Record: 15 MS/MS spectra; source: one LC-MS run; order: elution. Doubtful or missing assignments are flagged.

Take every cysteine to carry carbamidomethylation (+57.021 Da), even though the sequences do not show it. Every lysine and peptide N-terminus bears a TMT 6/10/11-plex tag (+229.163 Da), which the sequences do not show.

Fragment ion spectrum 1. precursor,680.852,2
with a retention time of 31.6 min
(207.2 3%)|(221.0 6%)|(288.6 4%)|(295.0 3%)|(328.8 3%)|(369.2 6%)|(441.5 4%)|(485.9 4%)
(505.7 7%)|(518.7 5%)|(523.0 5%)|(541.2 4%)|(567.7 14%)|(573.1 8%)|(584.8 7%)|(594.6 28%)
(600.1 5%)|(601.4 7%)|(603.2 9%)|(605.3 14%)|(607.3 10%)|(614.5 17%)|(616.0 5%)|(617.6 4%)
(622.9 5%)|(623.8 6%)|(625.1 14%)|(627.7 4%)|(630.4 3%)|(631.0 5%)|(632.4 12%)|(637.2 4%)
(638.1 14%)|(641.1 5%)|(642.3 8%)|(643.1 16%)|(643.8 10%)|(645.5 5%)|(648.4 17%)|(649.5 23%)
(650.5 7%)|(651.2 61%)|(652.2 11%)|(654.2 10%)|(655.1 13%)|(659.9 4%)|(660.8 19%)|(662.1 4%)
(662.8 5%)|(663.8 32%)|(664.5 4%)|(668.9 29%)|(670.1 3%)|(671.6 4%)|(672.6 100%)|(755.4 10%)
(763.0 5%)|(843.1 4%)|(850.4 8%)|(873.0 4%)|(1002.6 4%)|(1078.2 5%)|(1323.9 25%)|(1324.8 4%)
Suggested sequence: unidentified

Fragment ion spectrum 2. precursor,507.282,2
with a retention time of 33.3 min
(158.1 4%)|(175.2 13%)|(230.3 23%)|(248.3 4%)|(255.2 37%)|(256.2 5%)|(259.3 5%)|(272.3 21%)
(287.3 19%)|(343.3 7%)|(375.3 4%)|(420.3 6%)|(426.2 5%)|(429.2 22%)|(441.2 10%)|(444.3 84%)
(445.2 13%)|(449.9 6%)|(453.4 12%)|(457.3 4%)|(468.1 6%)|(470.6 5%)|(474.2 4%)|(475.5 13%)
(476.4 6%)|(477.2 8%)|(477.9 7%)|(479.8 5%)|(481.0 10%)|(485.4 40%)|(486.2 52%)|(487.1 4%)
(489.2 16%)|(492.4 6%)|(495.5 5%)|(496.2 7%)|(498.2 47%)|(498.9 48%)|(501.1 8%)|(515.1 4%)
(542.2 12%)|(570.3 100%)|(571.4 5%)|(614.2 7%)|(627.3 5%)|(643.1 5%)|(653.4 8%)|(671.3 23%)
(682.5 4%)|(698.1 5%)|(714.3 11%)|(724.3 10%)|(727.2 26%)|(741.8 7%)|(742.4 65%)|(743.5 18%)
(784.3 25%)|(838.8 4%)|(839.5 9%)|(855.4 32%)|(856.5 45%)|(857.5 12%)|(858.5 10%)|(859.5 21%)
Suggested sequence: GPGETAPR - 90%
Mods: only the fixed ones
Calculated monoisotopic mass: 1012.5504 Da
Protein match: histidine kinase (PAPYR_5602, A0ABQ8UMS0)
Protein positions: 622-629
Protein's organism: Paratrimastix pyriformis
Fragment matches:
mz,ion
158.1,y1-NH3
175.2,y1
259.3,a1
272.3,y2
287.3,b1 or y5^2+
343.3,y3
426.2,y4-H2O
441.2,b3
444.3,y4
445.2,y4 isotope
498.2,p-H2O^2+
570.3,b4
571.4,b4 isotope
653.4,b5-H2O
671.3,b5
724.3,b6-H2O
727.2,y7
742.4,b6
743.5,b6 isotope
839.5,b7

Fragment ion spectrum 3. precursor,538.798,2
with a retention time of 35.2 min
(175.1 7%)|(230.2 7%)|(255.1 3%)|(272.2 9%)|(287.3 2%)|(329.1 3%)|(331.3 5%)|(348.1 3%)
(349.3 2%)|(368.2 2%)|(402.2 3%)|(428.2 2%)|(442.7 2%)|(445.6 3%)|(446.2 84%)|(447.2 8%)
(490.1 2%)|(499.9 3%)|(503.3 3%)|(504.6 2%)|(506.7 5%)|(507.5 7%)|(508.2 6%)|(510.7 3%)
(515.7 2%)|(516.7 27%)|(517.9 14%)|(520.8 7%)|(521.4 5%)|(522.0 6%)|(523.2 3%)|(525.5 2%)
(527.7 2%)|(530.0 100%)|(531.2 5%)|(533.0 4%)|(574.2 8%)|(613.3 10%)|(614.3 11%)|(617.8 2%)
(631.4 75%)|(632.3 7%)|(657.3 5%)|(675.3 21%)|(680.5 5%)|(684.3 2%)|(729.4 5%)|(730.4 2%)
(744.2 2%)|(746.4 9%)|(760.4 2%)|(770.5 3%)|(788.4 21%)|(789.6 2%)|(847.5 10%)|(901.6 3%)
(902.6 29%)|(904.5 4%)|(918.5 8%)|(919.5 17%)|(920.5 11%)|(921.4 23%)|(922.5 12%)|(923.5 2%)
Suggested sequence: TDQTINR - 95%
Mods: only the fixed ones
Calculated monoisotopic mass: 1075.5825 Da
Protein match: Clathrin heavy chain (PAPYR_10260, A0ABQ8U846)
Protein positions: 385-391
Protein's organism: Paratrimastix pyriformis
Fragment matches:
mz,ion
175.1,y1
272.2,y2-NH3
331.3,b1
402.2,y3
428.2,b2-H2O
446.2,b2
447.2,b2 isotope
503.3,y4
530.0,p-H2O^2+
574.2,b3
613.3,y5-H2O
614.3,y5-NH3
631.4,y5
632.3,y5 isotope
657.3,b4-H2O
675.3,b4
729.4,y6-NH3
730.4,y6-NH3 isotope
746.4,y6
760.4,a5
770.5,b5-H2O
788.4,b5
789.6,b5 isotope
902.6,b6

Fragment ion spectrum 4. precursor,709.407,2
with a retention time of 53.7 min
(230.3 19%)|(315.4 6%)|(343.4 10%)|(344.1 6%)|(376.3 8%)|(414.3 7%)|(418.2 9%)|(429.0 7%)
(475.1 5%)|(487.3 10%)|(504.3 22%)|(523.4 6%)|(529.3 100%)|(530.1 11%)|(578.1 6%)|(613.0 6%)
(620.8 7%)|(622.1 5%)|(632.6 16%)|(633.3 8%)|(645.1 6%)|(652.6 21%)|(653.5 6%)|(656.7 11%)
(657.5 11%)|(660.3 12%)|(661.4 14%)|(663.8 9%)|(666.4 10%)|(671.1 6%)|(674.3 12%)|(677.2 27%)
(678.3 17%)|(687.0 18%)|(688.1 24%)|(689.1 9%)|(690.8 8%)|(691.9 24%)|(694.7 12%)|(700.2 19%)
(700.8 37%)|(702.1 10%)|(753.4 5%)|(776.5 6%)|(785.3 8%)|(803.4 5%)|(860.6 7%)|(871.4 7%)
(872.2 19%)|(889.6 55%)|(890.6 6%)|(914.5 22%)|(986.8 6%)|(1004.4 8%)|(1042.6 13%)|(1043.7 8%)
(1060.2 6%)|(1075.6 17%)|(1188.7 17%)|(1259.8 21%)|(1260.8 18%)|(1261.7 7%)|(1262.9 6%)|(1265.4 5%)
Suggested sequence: LADQQEQK - 95%
Mods: only the fixed ones
Calculated monoisotopic mass: 1416.7978 Da
Protein match: Guanine nucleotide-binding protein alpha-1 subunit (PAPYR_2574, A0ABQ8URP4)
Protein positions: 32-39
Protein's organism: Paratrimastix pyriformis
Fragment matches:
mz,ion
343.4,b1
376.3,y1
414.3,b2
487.3,y2-NH3
504.3,y2
529.3,b3
633.3,y3
657.5,b4
700.8,p-H2O^2+
871.4,y5-H2O
889.6,y5
890.6,y5 isotope
914.5,b6
1042.6,b7
1043.7,b7 isotope
1075.6,y7

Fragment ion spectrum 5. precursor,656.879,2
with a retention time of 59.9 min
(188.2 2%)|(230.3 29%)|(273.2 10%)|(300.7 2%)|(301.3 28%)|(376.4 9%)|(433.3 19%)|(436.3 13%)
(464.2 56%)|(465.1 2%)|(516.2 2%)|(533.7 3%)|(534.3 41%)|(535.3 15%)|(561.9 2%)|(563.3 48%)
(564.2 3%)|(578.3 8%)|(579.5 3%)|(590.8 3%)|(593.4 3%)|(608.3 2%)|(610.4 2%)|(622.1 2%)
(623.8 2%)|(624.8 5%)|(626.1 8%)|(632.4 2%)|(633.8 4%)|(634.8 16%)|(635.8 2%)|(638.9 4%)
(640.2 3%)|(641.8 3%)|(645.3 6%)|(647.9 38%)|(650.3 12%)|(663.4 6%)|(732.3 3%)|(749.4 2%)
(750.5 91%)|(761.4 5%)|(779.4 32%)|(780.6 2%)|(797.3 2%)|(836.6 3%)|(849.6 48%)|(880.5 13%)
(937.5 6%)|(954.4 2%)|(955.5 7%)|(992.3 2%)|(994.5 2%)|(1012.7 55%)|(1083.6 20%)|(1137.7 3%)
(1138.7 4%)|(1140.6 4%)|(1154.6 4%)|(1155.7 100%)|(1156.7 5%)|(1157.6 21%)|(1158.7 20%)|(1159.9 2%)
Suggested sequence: no confident match

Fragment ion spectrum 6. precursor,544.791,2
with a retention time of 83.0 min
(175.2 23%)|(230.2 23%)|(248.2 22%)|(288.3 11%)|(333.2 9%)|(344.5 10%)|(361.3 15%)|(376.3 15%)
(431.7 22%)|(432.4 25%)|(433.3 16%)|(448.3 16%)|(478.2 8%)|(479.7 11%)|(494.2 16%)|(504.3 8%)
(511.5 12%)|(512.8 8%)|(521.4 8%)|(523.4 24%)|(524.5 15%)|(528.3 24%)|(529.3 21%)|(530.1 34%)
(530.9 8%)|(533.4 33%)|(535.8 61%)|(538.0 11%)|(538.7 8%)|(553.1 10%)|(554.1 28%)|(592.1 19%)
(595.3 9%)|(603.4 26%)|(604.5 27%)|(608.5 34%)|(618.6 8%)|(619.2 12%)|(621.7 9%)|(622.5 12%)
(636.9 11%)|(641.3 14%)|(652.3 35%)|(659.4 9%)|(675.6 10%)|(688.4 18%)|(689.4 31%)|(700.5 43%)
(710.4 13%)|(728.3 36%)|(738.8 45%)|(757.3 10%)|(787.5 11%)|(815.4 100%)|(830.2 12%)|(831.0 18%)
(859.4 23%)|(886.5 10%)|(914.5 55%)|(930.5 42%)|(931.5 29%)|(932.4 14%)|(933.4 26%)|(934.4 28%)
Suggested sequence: MSFGYVR - 90%
Mods: only the fixed ones
Calculated monoisotopic mass: 1087.5687 Da
Protein match: Cation efflux protein transmembrane domain-containing protein (PAPYR_6165, A0ABQ8UG05)
Protein positions: 429-435
Protein's organism: Paratrimastix pyriformis
Fragment matches:
mz,ion
175.2,y1
333.2,a1
361.3,b1
448.3,b2
494.2,y4
535.8,p-H2O^2+
595.3,b3
641.3,y5
652.3,b4
710.4,y6-H2O
728.3,y6
815.4,b5
914.5,b6

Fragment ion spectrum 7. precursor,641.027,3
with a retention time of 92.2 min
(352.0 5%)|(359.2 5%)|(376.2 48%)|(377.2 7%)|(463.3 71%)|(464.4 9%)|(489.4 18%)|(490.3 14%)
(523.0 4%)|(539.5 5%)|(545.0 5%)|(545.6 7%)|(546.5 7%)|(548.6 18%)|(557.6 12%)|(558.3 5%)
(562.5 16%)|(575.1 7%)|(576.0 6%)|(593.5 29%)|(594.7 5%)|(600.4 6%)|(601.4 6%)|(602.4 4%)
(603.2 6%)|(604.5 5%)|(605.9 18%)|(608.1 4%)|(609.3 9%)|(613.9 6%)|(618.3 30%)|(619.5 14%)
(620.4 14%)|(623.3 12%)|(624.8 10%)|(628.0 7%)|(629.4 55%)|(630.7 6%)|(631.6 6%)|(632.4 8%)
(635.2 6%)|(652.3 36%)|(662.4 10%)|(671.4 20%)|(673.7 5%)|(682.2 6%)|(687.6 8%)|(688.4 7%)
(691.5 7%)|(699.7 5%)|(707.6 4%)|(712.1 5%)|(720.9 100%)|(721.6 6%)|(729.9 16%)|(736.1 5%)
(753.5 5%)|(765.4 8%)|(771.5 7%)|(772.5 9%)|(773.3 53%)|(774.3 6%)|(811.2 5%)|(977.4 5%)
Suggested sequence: no confident match

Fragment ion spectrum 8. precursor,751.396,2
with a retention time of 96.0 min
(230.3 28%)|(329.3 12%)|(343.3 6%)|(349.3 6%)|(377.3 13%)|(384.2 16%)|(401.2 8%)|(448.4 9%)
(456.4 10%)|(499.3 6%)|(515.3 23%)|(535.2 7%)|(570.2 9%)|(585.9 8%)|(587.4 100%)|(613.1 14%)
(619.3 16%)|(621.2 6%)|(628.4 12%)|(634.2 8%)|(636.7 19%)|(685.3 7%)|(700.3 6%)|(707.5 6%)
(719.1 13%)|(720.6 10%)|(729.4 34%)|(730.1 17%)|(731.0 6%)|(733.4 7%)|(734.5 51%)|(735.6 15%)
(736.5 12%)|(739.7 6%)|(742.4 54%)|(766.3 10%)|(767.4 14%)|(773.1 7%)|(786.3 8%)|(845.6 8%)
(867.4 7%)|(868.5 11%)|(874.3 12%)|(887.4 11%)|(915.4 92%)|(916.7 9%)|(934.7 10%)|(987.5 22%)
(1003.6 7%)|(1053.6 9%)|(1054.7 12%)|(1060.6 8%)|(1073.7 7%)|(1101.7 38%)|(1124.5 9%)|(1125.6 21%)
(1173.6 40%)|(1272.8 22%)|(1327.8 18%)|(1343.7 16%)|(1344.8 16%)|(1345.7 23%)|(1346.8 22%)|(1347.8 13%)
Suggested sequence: VGEITGEWPER - 98%
Mods: only the fixed ones
Calculated monoisotopic mass: 1500.7775 Da
Protein match: Uncharacterized protein (PAPYR_10234, A0ABQ8UC36)
Protein positions: 719-729
Protein's organism: Paratrimastix pyriformis
Fragment matches:
mz,ion
329.3,b1
384.2,y3-NH3
401.2,y3
515.3,b3
570.2,y4-NH3
587.4,y4
628.4,b4
729.4,b5
742.4,p-H2O^2+
786.3,b6
874.3,y7
915.4,b7
987.5,y8
1073.7,a8
1101.7,b8
1173.6,y10
1327.8,b10

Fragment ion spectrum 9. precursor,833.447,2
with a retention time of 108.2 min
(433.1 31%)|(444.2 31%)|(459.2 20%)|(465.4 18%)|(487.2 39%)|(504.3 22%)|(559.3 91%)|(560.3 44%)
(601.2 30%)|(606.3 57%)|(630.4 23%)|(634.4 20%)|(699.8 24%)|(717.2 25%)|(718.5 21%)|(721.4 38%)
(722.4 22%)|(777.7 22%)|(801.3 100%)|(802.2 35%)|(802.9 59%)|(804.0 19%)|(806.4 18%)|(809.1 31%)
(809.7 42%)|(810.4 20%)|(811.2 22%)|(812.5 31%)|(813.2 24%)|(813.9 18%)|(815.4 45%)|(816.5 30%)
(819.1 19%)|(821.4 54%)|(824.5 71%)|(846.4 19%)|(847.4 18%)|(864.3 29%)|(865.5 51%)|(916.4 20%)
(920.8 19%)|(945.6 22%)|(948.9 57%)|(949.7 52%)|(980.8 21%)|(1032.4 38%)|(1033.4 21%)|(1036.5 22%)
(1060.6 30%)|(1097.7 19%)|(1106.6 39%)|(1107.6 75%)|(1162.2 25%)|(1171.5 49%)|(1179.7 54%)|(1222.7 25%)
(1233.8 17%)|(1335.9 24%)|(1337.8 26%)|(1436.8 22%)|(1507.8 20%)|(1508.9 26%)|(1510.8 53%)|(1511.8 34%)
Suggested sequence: TGVFSLPEAQMTR - 70% / none of these - 30%
Fragment matches:
mz,ion
459.2,a3
487.2,b3
606.3,y5
634.4,b4
721.4,b5
722.4,b5 isotope
806.4,a6
824.5,p-H2O^2+
945.6,y8
1032.4,y9
1033.4,y9 isotope
1060.6,b8
1179.7,y10
1335.9,y12

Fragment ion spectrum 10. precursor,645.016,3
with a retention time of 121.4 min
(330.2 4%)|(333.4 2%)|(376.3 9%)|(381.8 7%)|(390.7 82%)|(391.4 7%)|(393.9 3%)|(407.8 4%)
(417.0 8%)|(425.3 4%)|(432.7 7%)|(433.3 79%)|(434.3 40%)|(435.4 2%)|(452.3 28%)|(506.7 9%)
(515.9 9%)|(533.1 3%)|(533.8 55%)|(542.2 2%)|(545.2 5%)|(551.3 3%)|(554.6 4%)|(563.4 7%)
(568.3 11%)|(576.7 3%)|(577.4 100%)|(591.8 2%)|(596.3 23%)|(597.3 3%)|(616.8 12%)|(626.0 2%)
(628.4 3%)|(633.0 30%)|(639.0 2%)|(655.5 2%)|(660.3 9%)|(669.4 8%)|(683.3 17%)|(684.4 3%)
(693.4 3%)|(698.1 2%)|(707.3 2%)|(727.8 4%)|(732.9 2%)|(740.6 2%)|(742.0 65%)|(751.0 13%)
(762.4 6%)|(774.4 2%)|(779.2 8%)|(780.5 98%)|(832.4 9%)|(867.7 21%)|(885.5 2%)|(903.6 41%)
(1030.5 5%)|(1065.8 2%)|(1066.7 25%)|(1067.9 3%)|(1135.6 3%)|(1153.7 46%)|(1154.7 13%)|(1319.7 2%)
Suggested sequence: none found

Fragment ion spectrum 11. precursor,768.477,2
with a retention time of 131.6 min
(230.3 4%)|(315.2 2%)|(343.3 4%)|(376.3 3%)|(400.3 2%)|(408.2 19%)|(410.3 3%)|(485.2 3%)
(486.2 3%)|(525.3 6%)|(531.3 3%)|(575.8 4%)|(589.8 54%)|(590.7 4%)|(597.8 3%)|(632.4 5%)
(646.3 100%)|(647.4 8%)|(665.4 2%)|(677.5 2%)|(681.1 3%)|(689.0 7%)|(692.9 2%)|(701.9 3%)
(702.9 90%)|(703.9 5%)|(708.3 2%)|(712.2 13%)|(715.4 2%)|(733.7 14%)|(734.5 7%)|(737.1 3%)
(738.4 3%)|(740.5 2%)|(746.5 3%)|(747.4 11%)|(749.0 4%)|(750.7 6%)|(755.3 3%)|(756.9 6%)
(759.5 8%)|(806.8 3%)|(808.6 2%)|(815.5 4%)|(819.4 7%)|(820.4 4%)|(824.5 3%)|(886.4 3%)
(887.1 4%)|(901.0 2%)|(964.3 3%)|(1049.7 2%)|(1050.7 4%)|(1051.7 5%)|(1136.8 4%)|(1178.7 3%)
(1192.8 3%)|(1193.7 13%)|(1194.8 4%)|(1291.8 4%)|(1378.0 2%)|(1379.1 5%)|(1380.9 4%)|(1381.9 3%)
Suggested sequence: not identified

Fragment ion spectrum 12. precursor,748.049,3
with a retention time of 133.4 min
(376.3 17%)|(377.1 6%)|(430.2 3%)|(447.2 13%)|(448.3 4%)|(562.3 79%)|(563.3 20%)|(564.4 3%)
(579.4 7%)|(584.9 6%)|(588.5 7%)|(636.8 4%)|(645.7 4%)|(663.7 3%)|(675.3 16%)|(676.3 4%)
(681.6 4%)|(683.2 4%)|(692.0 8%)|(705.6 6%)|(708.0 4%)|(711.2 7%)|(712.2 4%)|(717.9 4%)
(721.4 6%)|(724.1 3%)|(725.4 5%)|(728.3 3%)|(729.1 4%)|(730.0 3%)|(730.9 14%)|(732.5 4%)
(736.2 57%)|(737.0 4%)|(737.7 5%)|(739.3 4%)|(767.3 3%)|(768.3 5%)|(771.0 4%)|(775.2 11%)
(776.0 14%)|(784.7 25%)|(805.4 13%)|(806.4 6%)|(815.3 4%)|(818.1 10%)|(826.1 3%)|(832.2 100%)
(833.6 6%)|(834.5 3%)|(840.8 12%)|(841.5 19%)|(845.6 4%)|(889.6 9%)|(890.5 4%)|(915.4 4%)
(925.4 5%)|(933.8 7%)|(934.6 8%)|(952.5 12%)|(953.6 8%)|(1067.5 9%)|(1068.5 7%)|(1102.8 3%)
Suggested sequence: unidentified

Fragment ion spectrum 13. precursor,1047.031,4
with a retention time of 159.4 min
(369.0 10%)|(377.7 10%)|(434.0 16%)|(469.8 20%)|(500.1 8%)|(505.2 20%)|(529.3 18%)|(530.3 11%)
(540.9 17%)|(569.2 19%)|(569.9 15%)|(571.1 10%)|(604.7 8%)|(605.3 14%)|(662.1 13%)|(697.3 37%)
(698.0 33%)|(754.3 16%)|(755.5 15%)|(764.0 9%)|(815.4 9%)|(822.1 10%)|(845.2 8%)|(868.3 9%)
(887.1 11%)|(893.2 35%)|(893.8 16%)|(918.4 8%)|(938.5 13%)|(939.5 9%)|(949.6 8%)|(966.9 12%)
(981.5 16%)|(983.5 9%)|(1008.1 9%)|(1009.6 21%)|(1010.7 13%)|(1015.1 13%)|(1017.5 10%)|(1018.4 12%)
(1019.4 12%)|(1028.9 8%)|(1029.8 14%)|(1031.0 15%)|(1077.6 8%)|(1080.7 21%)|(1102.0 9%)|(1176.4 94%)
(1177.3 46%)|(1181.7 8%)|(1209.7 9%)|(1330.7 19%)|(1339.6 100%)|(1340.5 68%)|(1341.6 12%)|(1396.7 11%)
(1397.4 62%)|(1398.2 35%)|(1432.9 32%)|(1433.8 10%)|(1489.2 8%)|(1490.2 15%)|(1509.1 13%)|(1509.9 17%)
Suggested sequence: ALDPQLAAAGANADPTQPTPLSEAYATVIDQAFYDGHR - 90%
Mods: only the fixed ones
Calculated monoisotopic mass: 4184.0654 Da
Fragment matches:
mz,ion
369.0,y3
529.3,b3
697.3,b13^2+
754.3,b5
893.2,y24^3+
938.5,b7
939.5,b7 isotope
949.6,y26-NH3^3+
1008.1,b19-H2O^2+
1009.6,b8
1010.7,b8 isotope
1028.9,y18^2+
1080.7,b9
1176.4,y21^2+
1339.6,y24^2+
1396.7,y25^2+
1489.2,y27^2+

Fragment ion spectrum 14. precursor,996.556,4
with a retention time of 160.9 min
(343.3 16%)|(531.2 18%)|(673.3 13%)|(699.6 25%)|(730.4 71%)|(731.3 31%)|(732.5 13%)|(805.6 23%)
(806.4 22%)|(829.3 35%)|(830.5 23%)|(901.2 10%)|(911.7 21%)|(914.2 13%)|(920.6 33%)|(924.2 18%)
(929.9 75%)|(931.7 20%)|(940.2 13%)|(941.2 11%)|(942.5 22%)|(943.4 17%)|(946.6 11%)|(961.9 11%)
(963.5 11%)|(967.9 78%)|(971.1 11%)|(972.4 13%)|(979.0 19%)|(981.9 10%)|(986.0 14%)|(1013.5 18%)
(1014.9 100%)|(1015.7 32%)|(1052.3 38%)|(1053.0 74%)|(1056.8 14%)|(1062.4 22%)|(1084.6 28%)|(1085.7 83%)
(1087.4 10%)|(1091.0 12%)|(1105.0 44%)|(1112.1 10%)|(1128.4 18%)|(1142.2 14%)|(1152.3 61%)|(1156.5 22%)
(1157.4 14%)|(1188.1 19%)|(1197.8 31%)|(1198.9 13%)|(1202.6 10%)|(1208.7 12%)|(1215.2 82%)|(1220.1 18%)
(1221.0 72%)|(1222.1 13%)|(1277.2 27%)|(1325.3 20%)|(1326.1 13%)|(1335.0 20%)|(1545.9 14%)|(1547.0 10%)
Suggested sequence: LPVVEGESKPDLVGLMGMQPLHLAALVGAAPCVR - 99%
Mods: only the fixed ones
Calculated monoisotopic mass: 3982.1976 Da
Protein match: Uncharacterized protein (PAPYR_3244, A0ABQ8UN42)
Protein positions: 274-307
Protein's organism: Paratrimastix pyriformis
Fragment matches:
mz,ion
343.3,b1
531.2,y4
673.3,y6
699.6,b9^2+
730.4,y7
731.3,y7 isotope
805.6,b11^2+
829.3,y8
830.5,y8 isotope
911.7,b13^2+
929.9,b22^3+
940.2,b14^2+
942.5,y9
943.4,y9 isotope
1013.5,y10
1014.9,b25^3+
1052.3,b26^3+
1053.0,y20^2+
1062.4,b16^2+
1084.6,y11
1085.7,b27^3+
1091.0,b17^2+
1156.5,b18^2+
1188.1,y23^2+
1197.8,y12
1198.9,y12 isotope
1220.1,b19^2+
1325.3,b21^2+
1335.0,y13

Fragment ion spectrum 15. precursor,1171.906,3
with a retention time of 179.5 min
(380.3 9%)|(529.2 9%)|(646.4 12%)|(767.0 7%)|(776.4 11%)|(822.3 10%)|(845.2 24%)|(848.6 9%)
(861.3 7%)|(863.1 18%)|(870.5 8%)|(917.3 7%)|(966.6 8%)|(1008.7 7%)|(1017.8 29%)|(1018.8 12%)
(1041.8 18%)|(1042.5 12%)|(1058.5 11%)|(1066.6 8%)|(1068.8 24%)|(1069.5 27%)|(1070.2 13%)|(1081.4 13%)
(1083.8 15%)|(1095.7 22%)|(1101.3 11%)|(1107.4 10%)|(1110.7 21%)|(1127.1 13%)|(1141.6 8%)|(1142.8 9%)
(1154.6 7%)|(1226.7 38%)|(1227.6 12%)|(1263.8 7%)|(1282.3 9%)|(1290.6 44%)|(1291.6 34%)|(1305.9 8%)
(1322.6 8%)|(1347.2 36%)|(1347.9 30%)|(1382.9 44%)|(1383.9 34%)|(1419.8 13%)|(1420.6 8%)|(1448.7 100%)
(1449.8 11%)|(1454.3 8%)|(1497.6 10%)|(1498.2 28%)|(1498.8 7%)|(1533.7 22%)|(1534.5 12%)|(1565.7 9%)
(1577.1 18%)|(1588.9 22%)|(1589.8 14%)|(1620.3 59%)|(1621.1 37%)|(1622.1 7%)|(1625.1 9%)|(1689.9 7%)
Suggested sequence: not identified

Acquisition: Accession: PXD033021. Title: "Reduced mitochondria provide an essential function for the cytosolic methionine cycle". Sample organism: Paratrimastix pyriformis. Sample details: material: cells; tmt channels: differential centrifugation subcellular fractions (LOPIT). Protease used: trypsin. Fragmentation: CID; instrument: Orbitrap Fusion. Expect fragment mass errors of up to 0.5 m/z.